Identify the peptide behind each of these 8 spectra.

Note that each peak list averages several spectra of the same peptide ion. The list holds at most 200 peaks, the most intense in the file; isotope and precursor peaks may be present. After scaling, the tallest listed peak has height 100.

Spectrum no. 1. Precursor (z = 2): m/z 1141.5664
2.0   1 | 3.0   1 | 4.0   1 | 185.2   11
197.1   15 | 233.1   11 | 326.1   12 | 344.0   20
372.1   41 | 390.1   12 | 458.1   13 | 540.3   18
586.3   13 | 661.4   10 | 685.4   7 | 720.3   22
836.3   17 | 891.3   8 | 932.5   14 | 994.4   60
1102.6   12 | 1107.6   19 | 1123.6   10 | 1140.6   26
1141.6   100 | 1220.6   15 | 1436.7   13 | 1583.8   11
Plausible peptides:
  EIM[Oxidation]PVLM[Oxidation]DTLIASLASSSSER, probable, 90%
Backbone bonds with an ion: 9 of 20 | Order not shown by the fragments: E1-M3, P4-V5, A12-S13, L14-R21
Matched peaks: 836.3 y8; 994.4 y10; 1107.6 y11; 1220.6 y12; 661.4 y13^2+; 1436.7 y14; 1583.8 y15; 390.1 b3; 586.3 b5; 372.1 b3-18

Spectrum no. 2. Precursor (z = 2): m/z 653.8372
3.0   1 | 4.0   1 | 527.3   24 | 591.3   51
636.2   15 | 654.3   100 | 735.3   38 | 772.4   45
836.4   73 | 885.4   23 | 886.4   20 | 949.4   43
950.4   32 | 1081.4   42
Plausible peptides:
  AASQLTGSPSIM[Oxidation]K, probable, 90%
Backbone bonds with an ion: 4 of 12 | Order not shown by the fragments: A1-Q4, G7-S8, P9-K13
Matched peaks: 591.3 y5; 735.3 y7; 836.4 y8; 949.4 y9; 950.4 y9 isotope

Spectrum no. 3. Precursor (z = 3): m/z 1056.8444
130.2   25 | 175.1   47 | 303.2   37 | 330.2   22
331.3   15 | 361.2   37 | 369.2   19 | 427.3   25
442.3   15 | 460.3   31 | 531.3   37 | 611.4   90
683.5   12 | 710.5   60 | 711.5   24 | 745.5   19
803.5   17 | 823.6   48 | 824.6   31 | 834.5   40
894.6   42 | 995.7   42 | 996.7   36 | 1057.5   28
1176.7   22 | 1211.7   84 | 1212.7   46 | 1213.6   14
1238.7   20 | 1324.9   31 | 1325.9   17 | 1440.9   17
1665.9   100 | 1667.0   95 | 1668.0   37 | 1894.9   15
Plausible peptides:
  AC[Carbamidomethyl]AEVGIC[Carbamidomethyl]SIDVDLPEDISETALVAEVHR, probable, 90%
Backbone bonds with an ion: 12 of 28 | Order not shown by the fragments: A1-A3, E4-V5, G6-D11, V12-L14, P15-D17, S19-E20, A25-H28
Matched peaks: 175.1 y1; 611.4 y5; 710.5 y6; 823.6 y7; 894.6 y8; 995.7 y9; 1211.7 y11; 1324.9 y12; 1665.9 y15; 303.2 b3; 531.3 b5; 1176.7 b11; 683.5 b7-18; 711.5 y6 isotope; 824.6 y7 isotope; 1212.7 y11 isotope; 1325.9 y12 isotope; 1667.0 y15 isotope

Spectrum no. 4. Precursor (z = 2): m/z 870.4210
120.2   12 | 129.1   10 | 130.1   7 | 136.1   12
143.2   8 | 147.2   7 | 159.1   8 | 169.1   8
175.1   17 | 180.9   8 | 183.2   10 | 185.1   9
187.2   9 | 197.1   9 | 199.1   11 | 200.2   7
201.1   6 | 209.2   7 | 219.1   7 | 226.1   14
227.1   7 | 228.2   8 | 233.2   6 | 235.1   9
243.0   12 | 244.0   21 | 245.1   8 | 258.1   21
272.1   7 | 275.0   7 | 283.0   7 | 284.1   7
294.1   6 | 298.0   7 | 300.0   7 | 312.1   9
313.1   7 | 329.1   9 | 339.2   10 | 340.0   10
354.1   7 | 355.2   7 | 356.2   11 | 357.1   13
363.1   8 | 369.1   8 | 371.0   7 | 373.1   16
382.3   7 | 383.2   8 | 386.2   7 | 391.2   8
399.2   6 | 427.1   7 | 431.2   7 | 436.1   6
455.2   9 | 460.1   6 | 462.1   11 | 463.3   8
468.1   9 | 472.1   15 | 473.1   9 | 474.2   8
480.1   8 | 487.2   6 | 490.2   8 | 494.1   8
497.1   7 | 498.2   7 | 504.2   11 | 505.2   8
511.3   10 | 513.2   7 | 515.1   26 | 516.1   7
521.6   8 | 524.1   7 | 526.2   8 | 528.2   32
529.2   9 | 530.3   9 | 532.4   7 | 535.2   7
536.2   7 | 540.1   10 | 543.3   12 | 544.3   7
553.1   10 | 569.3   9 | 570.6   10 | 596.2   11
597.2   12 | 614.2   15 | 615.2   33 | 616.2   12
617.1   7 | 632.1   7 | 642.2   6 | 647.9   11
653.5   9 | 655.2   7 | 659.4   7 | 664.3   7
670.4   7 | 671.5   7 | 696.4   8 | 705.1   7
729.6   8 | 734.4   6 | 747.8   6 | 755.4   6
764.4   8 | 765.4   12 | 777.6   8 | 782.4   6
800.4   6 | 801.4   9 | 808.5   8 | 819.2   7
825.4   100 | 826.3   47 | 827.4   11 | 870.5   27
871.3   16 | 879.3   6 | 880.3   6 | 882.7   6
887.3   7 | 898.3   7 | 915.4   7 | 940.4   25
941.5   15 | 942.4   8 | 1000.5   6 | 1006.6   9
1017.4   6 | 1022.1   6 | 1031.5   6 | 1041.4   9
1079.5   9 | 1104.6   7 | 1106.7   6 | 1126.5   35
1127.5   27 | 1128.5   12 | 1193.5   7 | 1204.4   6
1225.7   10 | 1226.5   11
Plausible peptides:
  AADQEVWDPISPQQR, confident, 99%
Backbone bonds with an ion: 11 of 14 | Order not shown by the fragments: P9-I10
Matched peaks: 175.1 y1; 431.2 y3; 528.2 y4; 615.2 y5; 825.4 y7; 940.4 y8; 1126.5 y9; 1225.7 y10; 143.2 b2; 258.1 b3; 386.2 b4; 515.1 b5; 614.2 b6; 800.4 b7; 915.4 b8; 369.1 b4-17; 497.1 b5-18; 498.2 b5-17; 596.2 b6-18; 898.3 b8-17; 487.2 a5; 887.3 a8; 597.2 b6-17 or y5-18; 159.1 Imm-W; 516.1 b5 isotope; 529.2 y4 isotope; 616.2 y5 isotope; 826.3 y7 isotope; 941.5 y8 isotope; 1127.5 y9 isotope

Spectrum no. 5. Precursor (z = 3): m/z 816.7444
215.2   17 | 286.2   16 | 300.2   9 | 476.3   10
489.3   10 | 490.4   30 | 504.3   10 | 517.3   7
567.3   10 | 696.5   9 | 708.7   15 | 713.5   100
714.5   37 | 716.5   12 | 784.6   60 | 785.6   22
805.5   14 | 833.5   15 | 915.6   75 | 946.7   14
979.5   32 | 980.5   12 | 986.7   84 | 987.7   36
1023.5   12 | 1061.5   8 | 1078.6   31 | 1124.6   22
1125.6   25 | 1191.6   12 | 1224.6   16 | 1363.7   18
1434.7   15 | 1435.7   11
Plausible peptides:
  AADQHDPEDVLDGVAMAGLVGVLR, probable, 90%
Backbone bonds with an ion: 8 of 23 | Order not shown by the fragments: A1-D9, D12-G13, G18-R24
Matched peaks: 713.5 y7; 784.6 y8; 915.6 y9; 986.7 y10; 979.5 b9; 490.4 b9^2+; 1078.6 b10; 1191.6 b11; 1363.7 b13; 696.5 y7-17; 1061.5 b10-17; 1434.7 a14; 714.5 y7 isotope; 785.6 y8 isotope; 980.5 b9 isotope; 987.7 y10 isotope

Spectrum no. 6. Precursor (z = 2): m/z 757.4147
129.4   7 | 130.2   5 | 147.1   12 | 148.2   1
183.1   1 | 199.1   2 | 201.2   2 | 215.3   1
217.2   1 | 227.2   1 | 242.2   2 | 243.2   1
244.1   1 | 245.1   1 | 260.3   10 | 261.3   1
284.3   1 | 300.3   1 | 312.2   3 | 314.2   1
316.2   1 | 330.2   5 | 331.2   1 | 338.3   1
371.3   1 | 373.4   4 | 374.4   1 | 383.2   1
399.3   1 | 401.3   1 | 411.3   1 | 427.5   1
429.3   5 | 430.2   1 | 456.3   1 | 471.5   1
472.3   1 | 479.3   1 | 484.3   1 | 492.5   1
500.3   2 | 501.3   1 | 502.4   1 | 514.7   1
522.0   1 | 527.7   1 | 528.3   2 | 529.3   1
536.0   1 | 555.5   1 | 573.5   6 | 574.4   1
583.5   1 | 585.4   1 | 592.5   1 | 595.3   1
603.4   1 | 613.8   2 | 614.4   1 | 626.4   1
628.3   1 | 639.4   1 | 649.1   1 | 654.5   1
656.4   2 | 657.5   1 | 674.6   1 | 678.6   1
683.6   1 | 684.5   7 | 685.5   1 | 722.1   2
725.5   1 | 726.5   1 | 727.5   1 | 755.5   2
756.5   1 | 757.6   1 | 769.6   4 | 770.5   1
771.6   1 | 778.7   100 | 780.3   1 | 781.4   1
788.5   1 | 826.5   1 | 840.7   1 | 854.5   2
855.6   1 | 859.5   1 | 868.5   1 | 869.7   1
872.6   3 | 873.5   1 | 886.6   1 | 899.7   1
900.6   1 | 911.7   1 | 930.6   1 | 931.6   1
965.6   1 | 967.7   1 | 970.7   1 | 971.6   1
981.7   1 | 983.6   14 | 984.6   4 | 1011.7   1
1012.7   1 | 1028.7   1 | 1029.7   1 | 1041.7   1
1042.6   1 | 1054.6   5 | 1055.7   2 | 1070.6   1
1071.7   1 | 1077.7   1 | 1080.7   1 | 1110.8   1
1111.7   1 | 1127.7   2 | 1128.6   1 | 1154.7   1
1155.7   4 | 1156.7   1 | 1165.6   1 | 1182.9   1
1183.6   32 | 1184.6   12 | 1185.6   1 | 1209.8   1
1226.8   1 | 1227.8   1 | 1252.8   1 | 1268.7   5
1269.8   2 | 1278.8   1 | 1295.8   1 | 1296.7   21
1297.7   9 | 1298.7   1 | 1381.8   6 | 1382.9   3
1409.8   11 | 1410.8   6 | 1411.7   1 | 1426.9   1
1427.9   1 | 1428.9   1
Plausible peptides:
  ASEVVRPSDAELLK, probable, 90%
Backbone bonds with an ion: 6 of 13 | Order not shown by the fragments: A1-E3, V4-R6, P7-D9, A10-E11
Matched peaks: 147.1 y1; 260.3 y2; 373.4 y3; 573.5 y5; 872.6 y8; 613.8 y11^2+; 684.5 b13^2+; 130.2 y1-17; 374.4 y3 isotope; 574.4 y5 isotope; 873.5 y8 isotope

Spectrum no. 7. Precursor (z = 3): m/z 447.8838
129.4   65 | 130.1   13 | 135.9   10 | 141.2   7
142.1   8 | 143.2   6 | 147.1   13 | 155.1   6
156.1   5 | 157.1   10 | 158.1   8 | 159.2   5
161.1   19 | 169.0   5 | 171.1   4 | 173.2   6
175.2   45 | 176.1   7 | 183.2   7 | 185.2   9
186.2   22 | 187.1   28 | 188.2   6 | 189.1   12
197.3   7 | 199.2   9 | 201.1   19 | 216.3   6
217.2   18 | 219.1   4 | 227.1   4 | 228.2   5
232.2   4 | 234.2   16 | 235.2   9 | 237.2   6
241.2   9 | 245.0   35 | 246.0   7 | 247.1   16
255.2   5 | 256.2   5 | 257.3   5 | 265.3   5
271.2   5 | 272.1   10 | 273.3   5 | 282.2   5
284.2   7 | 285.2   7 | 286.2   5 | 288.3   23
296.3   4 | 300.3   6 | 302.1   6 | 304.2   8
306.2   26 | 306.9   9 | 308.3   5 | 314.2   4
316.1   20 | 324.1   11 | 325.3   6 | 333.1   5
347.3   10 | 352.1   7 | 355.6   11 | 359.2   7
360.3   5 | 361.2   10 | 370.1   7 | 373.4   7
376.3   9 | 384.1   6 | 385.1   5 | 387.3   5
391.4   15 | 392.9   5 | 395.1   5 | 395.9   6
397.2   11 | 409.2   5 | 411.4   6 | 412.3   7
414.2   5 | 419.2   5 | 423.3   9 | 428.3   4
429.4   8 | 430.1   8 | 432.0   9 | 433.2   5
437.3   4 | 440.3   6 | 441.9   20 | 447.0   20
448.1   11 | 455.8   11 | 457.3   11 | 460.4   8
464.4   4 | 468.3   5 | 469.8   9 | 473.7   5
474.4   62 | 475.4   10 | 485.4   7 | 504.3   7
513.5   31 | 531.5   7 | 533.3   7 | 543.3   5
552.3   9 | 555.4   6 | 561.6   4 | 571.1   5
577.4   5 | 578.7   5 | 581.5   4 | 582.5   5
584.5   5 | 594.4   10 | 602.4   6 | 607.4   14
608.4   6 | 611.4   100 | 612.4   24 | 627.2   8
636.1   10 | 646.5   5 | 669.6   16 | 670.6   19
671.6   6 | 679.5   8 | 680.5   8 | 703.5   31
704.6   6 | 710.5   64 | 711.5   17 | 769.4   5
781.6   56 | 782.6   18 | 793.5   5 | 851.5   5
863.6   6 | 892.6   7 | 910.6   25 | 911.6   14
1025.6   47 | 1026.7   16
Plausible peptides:
  AGGMDEAVHWLR, confident, 99%
Backbone bonds with an ion: 11 of 11 | Order not shown by the fragments: none
Matched peaks: 175.2 y1; 288.3 y2; 474.4 y3; 611.4 y4; 306.2 y4^2+; 710.5 y5; 781.6 y6; 391.4 y6^2+; 910.6 y7; 455.8 y7^2+; 1025.6 y8; 513.5 y8^2+; 607.4 y10^2+; 636.1 y11^2+; 186.2 b3; 457.3 y3-17; 594.4 y4-17; 414.2 b5-18; 475.4 y3 isotope; 612.4 y4 isotope; 711.5 y5 isotope; 782.6 y6 isotope; 911.6 y7 isotope; 1026.7 y8 isotope

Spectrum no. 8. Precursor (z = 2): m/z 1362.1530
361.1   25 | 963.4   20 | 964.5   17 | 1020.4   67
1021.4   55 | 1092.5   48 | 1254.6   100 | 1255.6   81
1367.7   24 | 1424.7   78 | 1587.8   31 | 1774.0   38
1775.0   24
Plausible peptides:
  ATSFITDDVWYGIYAGTNPETFVR, probable, 90%
Backbone bonds with an ion: 7 of 23 | Order not shown by the fragments: A1-V9, Y14-A15, T17-R24
Matched peaks: 963.4 y8; 1020.4 y9; 1254.6 y11; 1367.7 y12; 1424.7 y13; 1587.8 y14; 1774.0 y15; 1021.4 y9 isotope; 1255.6 y11 isotope; 1775.0 y15 isotope

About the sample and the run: Sampled organism(s): Zea mays. Fragmented by HCD. Fragments were measured at unit resolution, so match them within 0.5 m/z.